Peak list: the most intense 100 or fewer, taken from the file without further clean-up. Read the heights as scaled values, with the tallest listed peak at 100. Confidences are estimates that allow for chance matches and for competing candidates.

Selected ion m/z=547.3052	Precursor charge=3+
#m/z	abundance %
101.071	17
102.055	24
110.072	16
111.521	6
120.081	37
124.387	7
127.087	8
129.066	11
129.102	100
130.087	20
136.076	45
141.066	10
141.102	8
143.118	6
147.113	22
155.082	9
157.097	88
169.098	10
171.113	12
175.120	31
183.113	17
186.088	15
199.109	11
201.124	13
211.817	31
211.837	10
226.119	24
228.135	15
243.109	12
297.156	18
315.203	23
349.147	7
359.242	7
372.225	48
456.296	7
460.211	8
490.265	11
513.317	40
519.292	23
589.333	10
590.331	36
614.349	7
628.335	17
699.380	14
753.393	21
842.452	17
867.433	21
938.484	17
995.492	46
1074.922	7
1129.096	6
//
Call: LKSGVEVEVADGPALR, strong, 90%
Chemical formula: C71H122N20O24
Theoretical neutral mass: 1638.8941 Da
Mass error: -0.2 ppm
Bonds covered: 8 of 15
Source protein: Probable periplasmic serine endoprotease DegP-like (H16_A2560, Q0K8M8)
Residues: 420-435
Species: Cupriavidus necator
Measured neutral mass: 1638.894 Da
Matched peaks: immonium E 102.055, y(1) 175.120, y(3) 359.242, y(4) 456.296, y(5) 513.317, b(6) 614.349, y(6) 628.335, y(7) 699.380, b(8) 842.452

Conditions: The sample under study is from Cupriavidus necator H16. The sample: strain: Re2058/pCB113 (derived from H16); material: promoter pull-down eluate from crude protein extract; medium: mineral salts medium with canola oil and urea; treatment: promoter DNA pull-down. The peptides result from digestion with trypsin. Instrument = Q Exactive HF. The software merged each recognised isotope cluster into one peak at charge 1.